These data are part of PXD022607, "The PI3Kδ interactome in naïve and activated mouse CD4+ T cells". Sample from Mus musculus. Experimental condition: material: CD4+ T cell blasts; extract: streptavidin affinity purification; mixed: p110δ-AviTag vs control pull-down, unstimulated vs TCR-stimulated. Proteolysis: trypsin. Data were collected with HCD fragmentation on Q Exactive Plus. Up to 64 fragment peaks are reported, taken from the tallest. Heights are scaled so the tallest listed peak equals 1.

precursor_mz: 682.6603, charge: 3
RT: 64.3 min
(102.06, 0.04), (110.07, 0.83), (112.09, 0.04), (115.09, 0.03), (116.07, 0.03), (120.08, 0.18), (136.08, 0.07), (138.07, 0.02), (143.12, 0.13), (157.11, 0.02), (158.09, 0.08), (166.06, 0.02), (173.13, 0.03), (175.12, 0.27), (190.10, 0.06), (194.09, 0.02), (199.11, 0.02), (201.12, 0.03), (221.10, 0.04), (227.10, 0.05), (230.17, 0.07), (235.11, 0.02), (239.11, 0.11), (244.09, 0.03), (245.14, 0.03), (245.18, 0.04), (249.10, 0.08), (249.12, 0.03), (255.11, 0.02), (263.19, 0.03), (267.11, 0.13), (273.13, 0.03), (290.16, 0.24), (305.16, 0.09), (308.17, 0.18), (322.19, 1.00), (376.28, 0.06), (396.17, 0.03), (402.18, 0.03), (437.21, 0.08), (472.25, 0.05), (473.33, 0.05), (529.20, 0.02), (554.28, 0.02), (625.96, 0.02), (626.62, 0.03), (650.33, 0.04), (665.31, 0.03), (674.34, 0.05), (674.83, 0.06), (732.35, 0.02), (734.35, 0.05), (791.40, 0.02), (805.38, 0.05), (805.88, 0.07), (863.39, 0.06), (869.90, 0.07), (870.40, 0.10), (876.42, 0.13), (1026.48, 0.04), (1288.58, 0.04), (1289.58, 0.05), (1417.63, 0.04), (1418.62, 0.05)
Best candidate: GLHEFDSLRDPEVNDFR
Confidence in the match: 99%
PTMs: none
Molecular formula: C89H132N26O30
Calculated mass: 2044.9603 Da
Error: -0.6 ppm
Backbone bonds with an ion: 9 of 16
Precursor neutral mass: 2044.959 Da
Stretches of unproven order: G1-L2, F5-D6, S7-D10, P11-E12, V13-N14
Peak identities: 102.06 = immonium E; 110.07 = immonium H; 112.09 = immonium R-NH3; 120.08 = immonium F; 143.12 = a2; 157.11 = y1-H2O; 158.09 = y1-NH3; 173.13 = int. SL-CO; 175.12 = y1; 199.11 = int. PE-CO; 201.12 = int. SL; 227.10 = int. PE; 239.11 = int. HE-CO; 249.10 = int. HE-H2O; 267.11 = int. HE; 290.16 = b3-H2O; 305.16 = y2-NH3; 308.17 = b3; 322.19 = y2; 437.21 = b4; 472.25 = int. DSLR; 529.20 = int. HEFD; 625.96 = y15^3+; 650.33 = y5; 674.34 = y11^2+; 674.83 = y11^2+ M+1; 805.38 = b14^2+; 805.88 = b14^2+ M+1; 869.90 = y14^2+; 870.40 = y14^2+ M+1; 876.42 = y7